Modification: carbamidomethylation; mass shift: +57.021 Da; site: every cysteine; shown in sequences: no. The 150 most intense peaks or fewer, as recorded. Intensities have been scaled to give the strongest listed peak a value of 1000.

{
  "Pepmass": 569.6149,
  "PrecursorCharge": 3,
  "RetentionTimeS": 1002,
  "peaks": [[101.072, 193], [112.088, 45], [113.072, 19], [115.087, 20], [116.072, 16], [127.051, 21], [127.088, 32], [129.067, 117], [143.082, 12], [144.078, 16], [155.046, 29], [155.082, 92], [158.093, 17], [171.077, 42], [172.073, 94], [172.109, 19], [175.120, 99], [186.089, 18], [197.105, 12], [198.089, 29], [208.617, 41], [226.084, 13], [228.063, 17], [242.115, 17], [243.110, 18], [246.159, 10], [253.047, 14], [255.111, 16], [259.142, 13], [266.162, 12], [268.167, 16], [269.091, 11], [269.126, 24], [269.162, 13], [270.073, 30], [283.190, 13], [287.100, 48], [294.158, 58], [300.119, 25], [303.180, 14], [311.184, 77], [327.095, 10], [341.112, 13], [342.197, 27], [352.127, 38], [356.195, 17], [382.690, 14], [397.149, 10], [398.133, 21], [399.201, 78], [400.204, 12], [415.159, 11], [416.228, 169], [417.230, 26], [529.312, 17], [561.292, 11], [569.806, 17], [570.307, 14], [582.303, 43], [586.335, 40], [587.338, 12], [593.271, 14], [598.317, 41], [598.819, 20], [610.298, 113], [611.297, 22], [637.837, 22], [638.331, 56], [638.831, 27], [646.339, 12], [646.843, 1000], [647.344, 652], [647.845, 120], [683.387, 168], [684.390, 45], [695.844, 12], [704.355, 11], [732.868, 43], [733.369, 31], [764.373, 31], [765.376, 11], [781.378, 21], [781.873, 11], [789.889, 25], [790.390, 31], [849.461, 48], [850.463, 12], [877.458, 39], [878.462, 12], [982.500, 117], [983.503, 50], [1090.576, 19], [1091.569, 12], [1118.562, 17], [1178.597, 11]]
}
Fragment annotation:
175.12,y1
246.16,y2
303.18,y3
416.23,y4
208.62,y4++
529.31,y5
586.34,y6
683.39,y7
342.20,y7++
982.50,y10
598.32,y12++
646.84,y13++
704.36,y14++
732.87,y15++
789.89,y16++
129.07,b2
243.11,b3
415.16,b5
158.09,y1-NH3
399.20,y4-NH3
561.29,y11-NH3++
1178.60,y12-NH3
637.84,y13-H2O++
638.33,y13-NH3++
695.84,y14-NH3++
781.38,y16-NH3++
226.08,b3-NH3
397.15,b5-H2O
398.13,b5-NH3
101.07,a2
127.09,internal PG-CO
143.08,internal P(ox)G-CO
144.08,internal NG-CO
155.08,internal PG
171.08,internal P(ox)G
172.07,internal NG
186.09,internal AN
242.12,internal P(ox)GA
268.17,internal PGL
287.10,internal NGD
300.12,internal P(ox)GE
311.18,internal PGR
610.30,internal PGRP(ox)GE
112.09,immonium R-NH3
400.20,y4-NH3 isotope
417.23,y4 isotope
587.34,y6 isotope
598.82,y12++ isotope
611.30,internal PGRP(ox)GE isotope
638.83,y13-NH3++ isotope
647.34,y13++ isotope
647.85,y13++ 2nd isotope
684.39,y7 isotope
733.37,y15++ isotope
781.87,y16-NH3++ isotope
790.39,y16++ isotope
983.50,y10 isotope
Proposed peptide: GANGDPGRP(ox)GEPGLP(ox)GAR
Reliability: 70%
Measured neutral mass: 1705.823 Da

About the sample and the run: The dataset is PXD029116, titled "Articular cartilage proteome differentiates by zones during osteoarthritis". The sample under study is from Homo sapiens. Proteomes of human articular cartilage were compared between superficial, middle and deep zones. Cartilage came from osteoarthritis patients and from normal donors. The design supports zone comparisons within the cartilage. Experimental condition: material: articular cartilage; extract: deep zone. Cleaved with trypsin. The instrument in this experiment was Q Exactive.